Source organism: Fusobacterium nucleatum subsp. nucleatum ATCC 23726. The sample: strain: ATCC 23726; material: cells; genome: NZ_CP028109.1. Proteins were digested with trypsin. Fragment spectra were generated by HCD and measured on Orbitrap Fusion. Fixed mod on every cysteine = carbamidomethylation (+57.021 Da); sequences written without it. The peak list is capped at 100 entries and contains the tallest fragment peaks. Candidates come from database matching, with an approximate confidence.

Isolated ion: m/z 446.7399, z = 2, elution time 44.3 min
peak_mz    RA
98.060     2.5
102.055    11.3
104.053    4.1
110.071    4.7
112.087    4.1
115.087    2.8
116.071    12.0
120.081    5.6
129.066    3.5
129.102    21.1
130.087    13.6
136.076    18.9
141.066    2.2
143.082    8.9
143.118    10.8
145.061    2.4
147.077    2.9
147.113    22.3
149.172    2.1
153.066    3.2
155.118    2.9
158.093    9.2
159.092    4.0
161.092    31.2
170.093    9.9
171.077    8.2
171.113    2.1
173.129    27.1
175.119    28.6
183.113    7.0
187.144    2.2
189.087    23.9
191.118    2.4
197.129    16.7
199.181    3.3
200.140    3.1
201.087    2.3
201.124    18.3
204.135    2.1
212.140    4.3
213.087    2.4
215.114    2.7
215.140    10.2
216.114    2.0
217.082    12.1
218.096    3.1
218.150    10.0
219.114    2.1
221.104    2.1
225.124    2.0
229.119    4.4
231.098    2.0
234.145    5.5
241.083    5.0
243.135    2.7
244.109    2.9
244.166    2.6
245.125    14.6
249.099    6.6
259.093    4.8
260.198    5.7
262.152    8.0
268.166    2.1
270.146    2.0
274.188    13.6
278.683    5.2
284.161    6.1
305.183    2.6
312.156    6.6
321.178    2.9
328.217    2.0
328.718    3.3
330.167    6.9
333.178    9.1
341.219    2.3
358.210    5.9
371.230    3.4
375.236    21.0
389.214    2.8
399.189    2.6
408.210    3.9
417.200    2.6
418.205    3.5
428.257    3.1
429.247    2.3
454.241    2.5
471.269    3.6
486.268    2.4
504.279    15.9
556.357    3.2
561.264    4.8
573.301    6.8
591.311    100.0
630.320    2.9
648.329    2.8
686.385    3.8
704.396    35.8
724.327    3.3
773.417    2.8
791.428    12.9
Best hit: TSISEISR
Probability: 0.99
Alternative assignments: nothing close
Modified residues: none; Calculated monoisotopic mass: 891.4662 Da; Precursor error: -1.0 ppm; Intensity explained: 56%; Protein match: DNA gyrase subunit A (gyrA, D5RE79); Position in protein: 771-778; Species: Fusobacterium nucleatum; Residues the ladder does not order: none
Annotated peaks: 102.06 Imm-E; 112.09 Imm-R-NH3; 158.09 y1-NH3; 161.09 a2; 171.08 b2-H2O; 173.13 int(SI-CO); 175.12 y1; 183.11 int(SI-H2O); 189.09 b2; 201.12 int(SI); 215.14 int(EI-CO); 217.08 int(SE); 225.12 int(EI-H2O); 243.14 int(EI); 245.13 y2-NH3; 262.15 y2; 284.16 b3-H2O; 312.16 int(ISE-H2O); 330.17 int(ISE); 358.21 y3-NH3; 375.24 y3; 417.20 int(SISE); 486.27 y4-H2O; 504.28 y4; 573.30 y5-H2O; 591.31 y5; 686.39 y6-H2O; 704.40 y6; 773.42 y7-H2O; 791.43 y7